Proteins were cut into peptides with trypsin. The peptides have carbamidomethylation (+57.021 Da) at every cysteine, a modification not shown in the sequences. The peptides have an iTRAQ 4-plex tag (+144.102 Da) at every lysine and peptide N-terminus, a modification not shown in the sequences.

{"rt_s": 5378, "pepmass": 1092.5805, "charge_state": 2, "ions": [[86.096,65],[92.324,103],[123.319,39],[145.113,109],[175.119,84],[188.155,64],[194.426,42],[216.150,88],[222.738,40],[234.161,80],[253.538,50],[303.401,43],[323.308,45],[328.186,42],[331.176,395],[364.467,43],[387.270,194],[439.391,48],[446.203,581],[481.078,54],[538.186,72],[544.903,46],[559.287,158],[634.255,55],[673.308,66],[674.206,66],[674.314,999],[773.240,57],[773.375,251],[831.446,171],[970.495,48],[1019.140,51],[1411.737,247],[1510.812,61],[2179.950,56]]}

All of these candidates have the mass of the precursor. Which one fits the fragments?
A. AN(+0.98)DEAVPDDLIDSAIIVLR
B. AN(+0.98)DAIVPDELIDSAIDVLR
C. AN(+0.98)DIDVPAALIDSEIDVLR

AN(+0.98)DIDVPAALIDSEIDVLR, labeled C. Matched ions (b and y): 5 for A, 5 for B and 9 for C.

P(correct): 99%
Peak assignments: 175.119 is y1+, 387.270 is y3+, 831.446 is y7+, 216.150 is b1+, 331.176 is b2+, 446.203 is b3+, 559.287 is b4+, 674.314 is b5+, 773.375 is b6+, 328.186 is int. IDV, 86.096 is immonium L/I